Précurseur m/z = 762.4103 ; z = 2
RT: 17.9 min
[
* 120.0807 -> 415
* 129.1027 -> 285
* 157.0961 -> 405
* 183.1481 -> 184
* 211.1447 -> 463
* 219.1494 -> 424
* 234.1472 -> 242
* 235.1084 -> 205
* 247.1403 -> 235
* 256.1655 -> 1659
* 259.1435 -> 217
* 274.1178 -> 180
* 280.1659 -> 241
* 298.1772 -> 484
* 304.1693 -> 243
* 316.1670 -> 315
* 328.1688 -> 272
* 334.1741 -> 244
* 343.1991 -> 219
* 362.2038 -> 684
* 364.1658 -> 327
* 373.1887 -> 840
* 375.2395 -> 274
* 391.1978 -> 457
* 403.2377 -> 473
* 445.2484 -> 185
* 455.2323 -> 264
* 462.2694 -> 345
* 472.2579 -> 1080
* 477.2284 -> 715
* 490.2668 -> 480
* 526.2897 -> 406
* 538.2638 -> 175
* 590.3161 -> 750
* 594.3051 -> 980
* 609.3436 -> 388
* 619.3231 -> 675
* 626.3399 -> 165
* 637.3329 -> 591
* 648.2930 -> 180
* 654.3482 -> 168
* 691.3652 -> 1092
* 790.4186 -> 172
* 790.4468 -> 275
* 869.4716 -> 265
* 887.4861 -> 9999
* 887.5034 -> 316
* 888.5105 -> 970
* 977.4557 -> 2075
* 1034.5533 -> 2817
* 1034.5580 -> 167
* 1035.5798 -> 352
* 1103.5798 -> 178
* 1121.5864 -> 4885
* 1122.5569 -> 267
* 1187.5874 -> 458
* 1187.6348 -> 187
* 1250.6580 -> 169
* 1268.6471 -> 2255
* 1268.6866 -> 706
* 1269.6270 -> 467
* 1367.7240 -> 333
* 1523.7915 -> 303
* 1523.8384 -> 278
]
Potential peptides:
1. GVVFSFPVTIDGASK (prob. 0.99)
Error: +1.9 ppm
Matched intensity: 72%
Backbone bonds with an ion: 10 of 14
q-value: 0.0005
Precursor neutral mass: 1522.806 Da
Order not fixed by the main ion series: G1-V2, P7-V8, G12-A13, S14-K15
Annotation:
immonium F: 120.0807
a2: 129.1027
b2: 157.0961
y2: 234.1472
internal FS: 235.1084
b3: 256.1655
internal PVT-H2O: 280.1659
internal PVT: 298.1772
internal VFS-H2O: 316.1670
internal VFS: 334.1741
y4: 362.2038
a4: 375.2395
b4: 403.2377
internal FPVT: 445.2484
a5: 462.2694
b5-H2O: 472.2579
y5: 477.2284
b5: 490.2668
internal PVTID: 526.2897
y6: 590.3161
a6: 609.3436
b6-H2O: 619.3231
b6: 637.3329
y7: 691.3652
y9-H2O: 869.4716
y9: 887.4861
y10: 1034.5533
y11-H2O: 1103.5798
y11: 1121.5864
y12-H2O: 1250.6580
y12: 1268.6471
y13: 1367.7240

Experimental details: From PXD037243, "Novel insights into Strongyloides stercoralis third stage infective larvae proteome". Sample source (organism): Strongyloides stercoralis. Sample conditions: material: infective third-stage larvae (iL3); time: 3 days agar plate culture; extract: RapiGest SF in TEAB lysate, tryptic digest. Proteolysis was carried out with trypsin. Instrument | TripleTOF 5600.